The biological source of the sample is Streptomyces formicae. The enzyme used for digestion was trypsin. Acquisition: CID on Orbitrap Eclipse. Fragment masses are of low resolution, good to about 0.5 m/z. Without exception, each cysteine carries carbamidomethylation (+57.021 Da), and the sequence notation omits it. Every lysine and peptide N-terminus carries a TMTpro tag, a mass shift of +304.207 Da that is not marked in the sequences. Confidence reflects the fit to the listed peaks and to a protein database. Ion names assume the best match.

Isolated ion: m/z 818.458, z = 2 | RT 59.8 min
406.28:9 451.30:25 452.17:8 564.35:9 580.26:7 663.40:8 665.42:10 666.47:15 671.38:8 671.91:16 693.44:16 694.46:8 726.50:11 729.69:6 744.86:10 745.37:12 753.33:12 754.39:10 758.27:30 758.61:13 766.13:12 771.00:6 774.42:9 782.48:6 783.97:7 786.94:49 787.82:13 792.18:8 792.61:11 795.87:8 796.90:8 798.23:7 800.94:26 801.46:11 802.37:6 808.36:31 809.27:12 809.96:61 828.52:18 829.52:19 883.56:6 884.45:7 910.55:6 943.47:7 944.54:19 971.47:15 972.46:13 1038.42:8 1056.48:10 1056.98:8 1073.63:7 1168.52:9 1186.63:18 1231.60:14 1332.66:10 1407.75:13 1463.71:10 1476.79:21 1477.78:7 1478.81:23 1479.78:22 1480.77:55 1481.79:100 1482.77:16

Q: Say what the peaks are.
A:
b_1	406.28
y_1	451.30
y_1 13C	452.17
y_2	564.35
y_7^2	580.26
y_3	665.42
b_4	693.44
b_4 13C	694.46
b_5	808.36
b_5 13C	809.27
y_4	828.52
b_6	971.47

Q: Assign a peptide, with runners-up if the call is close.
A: TATDDYTLK
Est. probability: 99%

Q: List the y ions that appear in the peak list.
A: y1, y2, y3, y4 and y7.

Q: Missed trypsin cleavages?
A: None present.

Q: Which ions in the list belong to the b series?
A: b1, b4, b5 and b6.

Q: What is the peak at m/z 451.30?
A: mz=451.30; ion=y_1; description=the last residue (K), charge 1+